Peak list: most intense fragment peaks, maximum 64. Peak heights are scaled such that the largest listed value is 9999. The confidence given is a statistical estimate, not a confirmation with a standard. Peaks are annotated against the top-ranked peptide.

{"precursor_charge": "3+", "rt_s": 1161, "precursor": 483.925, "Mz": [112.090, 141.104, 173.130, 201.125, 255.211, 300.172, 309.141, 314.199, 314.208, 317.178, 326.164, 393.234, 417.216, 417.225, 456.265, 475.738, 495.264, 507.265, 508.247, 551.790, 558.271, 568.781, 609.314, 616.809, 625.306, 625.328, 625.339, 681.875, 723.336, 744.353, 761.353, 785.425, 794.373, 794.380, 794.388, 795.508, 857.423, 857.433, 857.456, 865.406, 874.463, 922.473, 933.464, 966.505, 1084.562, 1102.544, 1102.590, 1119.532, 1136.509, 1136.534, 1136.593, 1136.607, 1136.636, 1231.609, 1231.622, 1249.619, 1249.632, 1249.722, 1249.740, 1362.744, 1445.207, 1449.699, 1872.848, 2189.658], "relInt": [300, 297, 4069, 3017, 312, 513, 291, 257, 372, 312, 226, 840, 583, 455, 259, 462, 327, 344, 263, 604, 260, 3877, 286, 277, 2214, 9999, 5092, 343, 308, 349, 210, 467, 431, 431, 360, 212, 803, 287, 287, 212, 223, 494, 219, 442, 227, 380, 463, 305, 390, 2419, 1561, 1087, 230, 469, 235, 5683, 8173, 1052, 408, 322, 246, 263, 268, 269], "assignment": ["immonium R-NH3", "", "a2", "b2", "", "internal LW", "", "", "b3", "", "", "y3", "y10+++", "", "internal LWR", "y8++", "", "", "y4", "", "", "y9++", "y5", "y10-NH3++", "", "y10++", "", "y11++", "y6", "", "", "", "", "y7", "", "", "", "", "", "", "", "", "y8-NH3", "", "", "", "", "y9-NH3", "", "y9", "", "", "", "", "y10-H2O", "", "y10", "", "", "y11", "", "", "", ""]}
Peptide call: SLLWRANTDRAF (0.99)
Chemical formula: C65H100N20O18 | Protein's organism: Homo sapiens | Measured neutral mass: 1448.753 Da

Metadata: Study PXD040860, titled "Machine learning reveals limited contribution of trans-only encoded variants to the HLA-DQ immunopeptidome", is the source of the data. Organism(s): Homo sapiens. Conditions of this sample: run type: fraction series; strain: IHW09093; material: HLA-homozygous B lymphoblastoid cells; medium: RPMI with 15% fetal bovine serum and sodium pyruvate; extract: HLA-DQ-bound peptides (SPVL3 antibody affinity eluate); fraction: RP-HPLC fraction 22. The peptides went into the measurement without being digested by a protease. The data come from TripleTOF 5600.